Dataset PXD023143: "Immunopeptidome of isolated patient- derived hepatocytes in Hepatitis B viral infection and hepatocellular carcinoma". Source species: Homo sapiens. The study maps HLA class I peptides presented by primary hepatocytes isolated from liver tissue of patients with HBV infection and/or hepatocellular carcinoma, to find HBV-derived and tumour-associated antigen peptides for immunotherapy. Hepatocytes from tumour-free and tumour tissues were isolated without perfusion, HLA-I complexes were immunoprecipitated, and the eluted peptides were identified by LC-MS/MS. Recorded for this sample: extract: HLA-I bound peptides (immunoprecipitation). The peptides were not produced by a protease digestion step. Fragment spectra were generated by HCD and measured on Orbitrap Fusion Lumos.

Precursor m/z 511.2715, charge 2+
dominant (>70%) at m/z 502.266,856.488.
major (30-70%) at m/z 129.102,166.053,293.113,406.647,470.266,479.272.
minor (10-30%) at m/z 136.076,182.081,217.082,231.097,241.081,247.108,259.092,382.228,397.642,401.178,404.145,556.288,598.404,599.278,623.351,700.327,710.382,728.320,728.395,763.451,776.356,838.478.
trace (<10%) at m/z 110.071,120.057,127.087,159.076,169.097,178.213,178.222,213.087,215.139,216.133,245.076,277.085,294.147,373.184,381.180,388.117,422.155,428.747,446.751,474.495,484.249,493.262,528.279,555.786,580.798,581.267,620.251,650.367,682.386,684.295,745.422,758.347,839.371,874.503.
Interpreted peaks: 166.05 -> y1 +M(ox) | 294.15 -> y2 +K | 381.18 -> y3 +S | 650.37 -> y5 +RL | 763.45 -> y6 +I | 382.23 -> y6++ | 446.75 -> y7++ +E | 259.09 -> b2 +EE | 528.28 -> b4 +IR | 728.40 -> b6 +LS | 856.49 -> b7 +K | 428.75 -> b7++ | 241.08 -> b2-H2O | 623.35 -> b5-H2O | 710.38 -> b6-H2O | 838.48 -> b7-H2O | 231.10 -> a2 | 479.27 -> p-CH4SO++ | 502.27 -> p-H2O++ | 216.13 -> internal SK
Ranking:
* EEIRLSKM(ox) 99%
Elemental formula: C42H76N12O15S
Share of listed intensity explained: 49%
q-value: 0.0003
From protein: Liver carboxylesterase 1 (CES1, P23141)
Residues: 488-495
Species: Homo sapiens
Observed mass: 1020.528 Da